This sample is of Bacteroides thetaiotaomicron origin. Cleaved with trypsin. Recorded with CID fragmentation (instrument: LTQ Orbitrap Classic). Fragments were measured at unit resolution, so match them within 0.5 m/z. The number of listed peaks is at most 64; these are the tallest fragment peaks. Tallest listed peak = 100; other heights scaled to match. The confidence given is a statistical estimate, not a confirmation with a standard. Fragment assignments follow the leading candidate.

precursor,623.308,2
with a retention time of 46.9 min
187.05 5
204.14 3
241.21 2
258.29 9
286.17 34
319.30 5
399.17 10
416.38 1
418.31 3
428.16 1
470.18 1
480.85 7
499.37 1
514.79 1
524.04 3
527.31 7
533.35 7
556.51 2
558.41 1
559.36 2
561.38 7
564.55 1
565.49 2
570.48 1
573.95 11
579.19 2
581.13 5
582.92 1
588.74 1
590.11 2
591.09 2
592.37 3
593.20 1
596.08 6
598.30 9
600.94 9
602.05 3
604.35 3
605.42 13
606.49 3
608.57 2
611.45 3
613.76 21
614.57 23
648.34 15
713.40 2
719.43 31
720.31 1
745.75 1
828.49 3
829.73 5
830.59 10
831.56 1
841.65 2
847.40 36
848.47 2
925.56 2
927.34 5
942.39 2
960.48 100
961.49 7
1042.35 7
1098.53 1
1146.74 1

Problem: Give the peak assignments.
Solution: y9 (960.48); y8 (847.40); b2 (286.17); y7 (719.43); p-H2O 2+ (614.57); y6 (648.34); y10 2+ (573.95); b3 (399.17); b5 (598.30); a2 or y5-H2O 2+ (258.29); b4 (527.31); y9 M+1 (961.49); y5 (533.35); b9 (1042.35); y9 2+ (480.85); y3 (319.30); b8 (927.34); y2-NH3 (187.05); b7 (828.49); y4 (418.31); y2 (204.14); y8 M+1 (848.47); b6 (713.40); y7 M+1 (720.31)

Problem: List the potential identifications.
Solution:
- VWLQADDVDGK [99%]

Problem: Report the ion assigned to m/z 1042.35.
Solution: Assignment for m/z 1042.35: b9, i.e. the first 9 residues (VWLQADDVD), charge 1+.

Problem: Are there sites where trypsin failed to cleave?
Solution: There are none.

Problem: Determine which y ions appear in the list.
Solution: y2, y3, y4, y5, y6, y7, y8, y9 and y10.